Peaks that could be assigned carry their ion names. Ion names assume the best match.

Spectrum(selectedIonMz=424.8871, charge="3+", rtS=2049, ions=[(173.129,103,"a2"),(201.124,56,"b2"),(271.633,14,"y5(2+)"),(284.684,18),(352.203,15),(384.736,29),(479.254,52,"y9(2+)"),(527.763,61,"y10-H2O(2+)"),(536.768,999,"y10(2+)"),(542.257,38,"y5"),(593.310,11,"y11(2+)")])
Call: SLDTKSVSEGHL
Reliability: 0.90
Modifications: none; Elemental formula: C53H89N15O21; Precursor mass error: +2.9 ppm; Intensity explained: 96%; Backbone bonds with an ion: 4 of 11; Source protein: Glial fibrillary acidic protein (GFAP, P14136); Position in protein: 393-404; Organism: Homo sapiens

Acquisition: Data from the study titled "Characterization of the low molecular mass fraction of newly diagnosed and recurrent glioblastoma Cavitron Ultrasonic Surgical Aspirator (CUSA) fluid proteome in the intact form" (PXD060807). Sample origin: Homo sapiens. CUSA fluid centrifuged and pooled; 50 µg protein diluted in 0.1% formic acid and filtered through a 10 kDa FASP device; filtrate lyophilized and analysed undigested by nanoLC C18, Orbitrap Elite positive ESI, top-20 CID DDA. Experimental condition: material: CUSA fluid from tumor core; clinical group: newly diagnosed glioblastoma; extract: <10 kDa filtrate, intact peptides (FASP); pooling: pooled across patients. Proteolytic digestion was not part of the sample preparation. Acquisition instrument: LTQ Orbitrap Elite.